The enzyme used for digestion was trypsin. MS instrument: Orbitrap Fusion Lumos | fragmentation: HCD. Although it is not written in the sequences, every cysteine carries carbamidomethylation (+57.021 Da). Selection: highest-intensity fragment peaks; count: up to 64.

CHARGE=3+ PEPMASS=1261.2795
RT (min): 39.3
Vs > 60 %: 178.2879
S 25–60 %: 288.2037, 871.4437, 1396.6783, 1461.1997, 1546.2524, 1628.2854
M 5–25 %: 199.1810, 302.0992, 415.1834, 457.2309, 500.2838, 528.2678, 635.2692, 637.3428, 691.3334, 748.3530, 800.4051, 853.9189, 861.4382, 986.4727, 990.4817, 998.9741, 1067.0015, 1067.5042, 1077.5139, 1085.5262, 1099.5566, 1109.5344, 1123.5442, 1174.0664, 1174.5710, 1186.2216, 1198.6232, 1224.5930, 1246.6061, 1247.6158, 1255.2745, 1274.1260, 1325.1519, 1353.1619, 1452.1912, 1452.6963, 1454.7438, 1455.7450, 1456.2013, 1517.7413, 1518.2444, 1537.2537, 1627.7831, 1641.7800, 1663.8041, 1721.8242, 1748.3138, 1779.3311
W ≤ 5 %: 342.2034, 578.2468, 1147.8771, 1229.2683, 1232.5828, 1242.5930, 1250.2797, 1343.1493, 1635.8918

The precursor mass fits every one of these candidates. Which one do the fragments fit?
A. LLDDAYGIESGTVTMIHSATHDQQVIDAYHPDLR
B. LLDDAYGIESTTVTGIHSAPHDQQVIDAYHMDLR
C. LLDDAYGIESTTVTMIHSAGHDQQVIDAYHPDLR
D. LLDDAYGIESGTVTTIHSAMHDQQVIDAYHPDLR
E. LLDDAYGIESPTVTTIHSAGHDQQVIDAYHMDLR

D, namely LLDDAYGIESGTVTTIHSAMHDQQVIDAYHPDLR. Matched b and y ion counts: 29 for A, 18 for B, 26 for C, 31 for D and 17 for E.

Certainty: 99%
Fragment assignments: 288.2037 = y2, 500.2838 = y4, 637.3428 = y5, 800.4051 = y6, 871.4437 = y7, 986.4727 = y8, 1099.5566 = y9, 1198.6232 = y10, 1454.7438 = y12, 853.9189 = y14^2+, 1067.0015 = y18^2+, 1123.5442 = y19^2+, 1174.0664 = y20^2+, 1224.5930 = y21^2+, 1274.1260 = y22^2+, 1353.1619 = y24^2+, 1396.6783 = y25^2+, 1461.1997 = y26^2+, 1517.7413 = y27^2+, 1546.2524 = y28^2+, 1627.7831 = y29^2+, 342.2034 = b3, 457.2309 = b4, 528.2678 = b5, 691.3334 = b6, 748.3530 = b7, 861.4382 = b8, 990.4817 = b9, 1077.5139 = b10, 1456.2013 = b27^2+, 1641.7800 = b30^2+, 1452.1912 = y26-H2O^2+, 1452.6963 = y26-NH3^2+, 1537.2537 = y28-H2O^2+, 199.1810 = a2, 1255.2745 = p-H2O^3+, 302.0992 = internal DDA, 415.1834 = internal LDDA, 1067.5042 = y18^2+ isotope, 1174.5710 = y20^2+ isotope, 1455.7450 = y12 isotope, 1518.2444 = y27^2+ isotope